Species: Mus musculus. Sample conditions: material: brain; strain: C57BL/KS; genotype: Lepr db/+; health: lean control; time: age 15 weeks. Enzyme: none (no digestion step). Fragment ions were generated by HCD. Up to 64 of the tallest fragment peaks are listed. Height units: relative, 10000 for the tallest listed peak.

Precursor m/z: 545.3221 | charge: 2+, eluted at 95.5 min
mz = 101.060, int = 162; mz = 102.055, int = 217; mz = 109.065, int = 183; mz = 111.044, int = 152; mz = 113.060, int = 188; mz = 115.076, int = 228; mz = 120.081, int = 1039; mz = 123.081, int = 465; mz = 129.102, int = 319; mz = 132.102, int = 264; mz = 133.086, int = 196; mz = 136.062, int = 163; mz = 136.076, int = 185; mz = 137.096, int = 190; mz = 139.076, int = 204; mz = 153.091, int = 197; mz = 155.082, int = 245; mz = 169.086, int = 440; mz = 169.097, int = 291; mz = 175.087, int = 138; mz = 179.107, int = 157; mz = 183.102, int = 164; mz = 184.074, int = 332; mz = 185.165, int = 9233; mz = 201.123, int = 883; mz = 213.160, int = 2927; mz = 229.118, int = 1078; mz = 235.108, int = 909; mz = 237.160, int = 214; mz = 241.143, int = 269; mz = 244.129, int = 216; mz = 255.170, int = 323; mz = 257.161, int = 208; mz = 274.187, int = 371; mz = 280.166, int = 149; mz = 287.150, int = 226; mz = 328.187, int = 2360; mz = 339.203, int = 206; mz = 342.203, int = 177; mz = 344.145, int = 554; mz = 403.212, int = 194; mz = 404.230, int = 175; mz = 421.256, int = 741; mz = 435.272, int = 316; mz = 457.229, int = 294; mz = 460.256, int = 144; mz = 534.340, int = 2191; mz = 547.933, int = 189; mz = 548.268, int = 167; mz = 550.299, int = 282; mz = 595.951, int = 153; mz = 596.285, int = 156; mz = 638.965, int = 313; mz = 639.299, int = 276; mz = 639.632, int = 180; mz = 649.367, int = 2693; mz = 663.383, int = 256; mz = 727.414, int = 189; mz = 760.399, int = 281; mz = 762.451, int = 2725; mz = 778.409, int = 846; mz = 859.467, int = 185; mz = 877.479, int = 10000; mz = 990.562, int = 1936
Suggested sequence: VLDLDLFRV - 0.99
Formula: C51H84N12O14; Theoretical neutral mass: 1088.6230 Da; Bonds covered: 7 of 8; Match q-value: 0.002; Protein's organism: Mus musculus; Precursor neutral mass: 1088.630 Da
Fragment ions: imm. F = 120.081, a2 = 185.165, internal-LD-CO = 201.123, b2 = 213.160, internal-LD = 229.118, y2-NH3 = 257.161, y2 = 274.187, b3 = 328.187, internal-LDL = 342.203, internal-DLD = 344.145, y3-NH3 = 404.230, y3 = 421.256, internal-LDLD = 457.229, y4 = 534.340, y5 = 649.367, y6 = 762.451, y7-H2O = 859.467, y7 = 877.479, y8 = 990.562